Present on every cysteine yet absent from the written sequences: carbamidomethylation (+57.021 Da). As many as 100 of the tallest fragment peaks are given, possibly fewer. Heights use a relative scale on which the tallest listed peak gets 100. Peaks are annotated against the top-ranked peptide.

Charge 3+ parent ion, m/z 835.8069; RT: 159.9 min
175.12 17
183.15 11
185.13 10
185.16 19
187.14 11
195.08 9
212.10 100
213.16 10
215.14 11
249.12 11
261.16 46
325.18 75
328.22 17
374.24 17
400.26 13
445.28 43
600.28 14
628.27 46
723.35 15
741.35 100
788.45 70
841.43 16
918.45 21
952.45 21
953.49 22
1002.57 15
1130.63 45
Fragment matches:
int LPN	325.18
y7	788.45
y2	261.16
y10	1130.63
y4	445.28
a2	185.16
y3	374.24
b2	213.16
Rank 1: VLPNGTAWIPNLVQTITEIALNK [90%]
Modified residues: none; Chemical formula: C115H189N29O33; Precursor mass error: -0.6 ppm; Intensity explained: 40%; Bonds covered: 6 of 22; Measured neutral mass: 2504.399 Da; Residues the ladder does not order: V1-L2, P3-V13, Q14-I16, T17-I19, N22-K23

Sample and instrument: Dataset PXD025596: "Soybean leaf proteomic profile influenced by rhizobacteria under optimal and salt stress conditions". Organism: Glycine max. Conditions of this sample: material: leaf; setting: growth chamber, vermiculite; time: 28 days after planting. The protein sample was treated with trypsin for digestion. These spectra were measured on Q Exactive HF.